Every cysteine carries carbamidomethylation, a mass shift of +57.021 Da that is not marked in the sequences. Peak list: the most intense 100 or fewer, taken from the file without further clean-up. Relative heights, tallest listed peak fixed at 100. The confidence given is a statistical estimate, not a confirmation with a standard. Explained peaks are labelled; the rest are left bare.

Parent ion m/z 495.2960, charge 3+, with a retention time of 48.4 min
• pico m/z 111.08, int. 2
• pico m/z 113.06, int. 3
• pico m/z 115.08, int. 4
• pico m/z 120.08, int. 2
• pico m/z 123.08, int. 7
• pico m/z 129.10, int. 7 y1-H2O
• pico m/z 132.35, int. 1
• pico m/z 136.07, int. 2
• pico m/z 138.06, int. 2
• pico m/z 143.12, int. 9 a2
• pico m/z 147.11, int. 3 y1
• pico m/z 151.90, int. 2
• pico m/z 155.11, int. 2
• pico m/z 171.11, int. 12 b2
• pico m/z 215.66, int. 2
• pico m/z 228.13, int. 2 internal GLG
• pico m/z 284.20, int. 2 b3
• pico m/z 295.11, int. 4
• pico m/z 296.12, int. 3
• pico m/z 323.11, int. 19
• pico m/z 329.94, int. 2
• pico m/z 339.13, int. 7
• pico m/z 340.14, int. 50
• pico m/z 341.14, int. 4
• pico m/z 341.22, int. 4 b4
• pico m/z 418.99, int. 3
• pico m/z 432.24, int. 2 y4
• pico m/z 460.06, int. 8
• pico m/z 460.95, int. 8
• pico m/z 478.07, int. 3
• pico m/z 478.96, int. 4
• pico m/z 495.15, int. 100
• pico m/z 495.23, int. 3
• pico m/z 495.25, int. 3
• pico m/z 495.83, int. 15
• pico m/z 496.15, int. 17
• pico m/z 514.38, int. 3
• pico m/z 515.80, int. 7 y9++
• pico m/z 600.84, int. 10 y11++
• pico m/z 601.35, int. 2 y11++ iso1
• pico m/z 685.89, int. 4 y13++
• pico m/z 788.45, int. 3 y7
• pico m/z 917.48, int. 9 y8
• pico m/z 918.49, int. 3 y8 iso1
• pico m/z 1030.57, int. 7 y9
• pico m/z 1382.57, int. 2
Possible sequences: {"LGLGLIEDIKGVEK": "99%"}
Modifications: none | Formula: C67H118N16O21 | Precursor error: +0.3 ppm | Explained intensity: 23% | Bond coverage: 9 of 13 | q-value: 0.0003 | Protein match: Phosphopentomutase (drm, P46353) | Residues: 54-67 | Order not fixed by the main ion series: D8-K10, G11-E13

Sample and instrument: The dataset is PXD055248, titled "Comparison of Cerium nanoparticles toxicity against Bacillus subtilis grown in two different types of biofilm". The biological material was derived from Bacillus subtilis. The sample: strain: NCIB3610. Digest: trypsin. Spectrometer: Q Exactive.